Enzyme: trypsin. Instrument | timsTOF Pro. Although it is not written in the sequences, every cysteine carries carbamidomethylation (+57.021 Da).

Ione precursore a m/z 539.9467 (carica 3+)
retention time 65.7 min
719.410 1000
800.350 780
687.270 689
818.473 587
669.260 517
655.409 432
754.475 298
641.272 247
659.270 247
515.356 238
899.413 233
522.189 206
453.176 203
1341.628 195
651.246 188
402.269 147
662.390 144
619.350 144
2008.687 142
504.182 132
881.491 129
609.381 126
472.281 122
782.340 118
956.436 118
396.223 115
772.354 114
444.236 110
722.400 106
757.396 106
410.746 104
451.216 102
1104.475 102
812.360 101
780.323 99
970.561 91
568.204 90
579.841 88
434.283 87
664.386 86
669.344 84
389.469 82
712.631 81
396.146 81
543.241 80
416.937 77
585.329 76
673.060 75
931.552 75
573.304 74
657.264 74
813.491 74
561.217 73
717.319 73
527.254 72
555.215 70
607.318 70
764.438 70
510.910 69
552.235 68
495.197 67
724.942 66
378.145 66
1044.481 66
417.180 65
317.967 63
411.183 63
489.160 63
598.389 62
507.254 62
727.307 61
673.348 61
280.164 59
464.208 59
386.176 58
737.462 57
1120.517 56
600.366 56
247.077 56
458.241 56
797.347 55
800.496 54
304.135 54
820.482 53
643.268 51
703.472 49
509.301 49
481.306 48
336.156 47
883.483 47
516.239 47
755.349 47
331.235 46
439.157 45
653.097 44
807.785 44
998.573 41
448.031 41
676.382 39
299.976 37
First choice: EHEGSFLVGM[Oxidation]LAALK
Estimated probability: 99%
PTMs: oxidation on M10 | Elemental formula: C72H116N18O22S | Precursor mass error: -3.1 ppm | Share of listed intensity explained: 52% | Observed mass: 1616.818 Da
Assignments:
331.235,y3
402.269,y4
515.356,y5
662.390,y6
719.410,y7
818.473,y8
931.552,y9
396.146,b3
453.176,b4
687.270,b6
800.350,b7
899.413,b8
956.436,b9
552.235,b10++
598.389,y6-CH4SO
655.409,y7-CH4SO
754.475,y8-CH4SO
378.145,b3-H2O
522.189,b5-H2O
669.260,b6-H2O
782.340,b7-H2O
543.241,b10-H2O++
659.270,a6
772.354,a7